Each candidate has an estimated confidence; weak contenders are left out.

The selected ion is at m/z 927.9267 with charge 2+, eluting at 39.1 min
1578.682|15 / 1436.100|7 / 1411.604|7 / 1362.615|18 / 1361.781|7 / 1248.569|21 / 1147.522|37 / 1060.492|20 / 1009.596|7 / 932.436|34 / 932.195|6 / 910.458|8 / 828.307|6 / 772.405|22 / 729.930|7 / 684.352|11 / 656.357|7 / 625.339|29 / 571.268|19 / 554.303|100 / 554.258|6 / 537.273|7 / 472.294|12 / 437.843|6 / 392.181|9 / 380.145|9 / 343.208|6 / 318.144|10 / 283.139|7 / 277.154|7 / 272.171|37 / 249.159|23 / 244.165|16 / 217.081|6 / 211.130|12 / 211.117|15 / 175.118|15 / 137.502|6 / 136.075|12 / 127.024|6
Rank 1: LYDTNTSQC[Carbamidomethyl]FAPANPR [very high, 98%]
Modifications: carbamidomethylation on C9
Share of listed intensity explained: 70%
Cleavages seen: 12 of 15
Source protein: Cleavage stimulation factor 50 kDa subunit (LOC116308270, A0A6P8J4F6)
Residues the ladder does not order: L1-Y2, P12-N14
Peaks accounted for:
y1 +R 175.118
y2 +P 272.171
y5 +PAN 554.303
y6 +A 625.339
y7 +F 772.405
y8 +C[Carbamidomethyl] 932.436
y9 +Q 1060.492
y10 +S 1147.522
y11 +T 1248.569
y12 +N 1362.615
y14 +DT 1578.682
b2 +LY 277.154
b3 +D 392.181
y5-NH3 537.273
a2 249.159
int(DT) 217.081
int(PAN) 283.139
int(YDT) 380.145
Imm-Y 136.075

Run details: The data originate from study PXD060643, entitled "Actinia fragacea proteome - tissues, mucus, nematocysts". The origin of the sample is Actinia fragacea. Sample conditions: material: nematocysts; extract: SDT buffer protein extract, trypsin digest. Cleaved with trypsin. Which instrument? Q Exactive HF.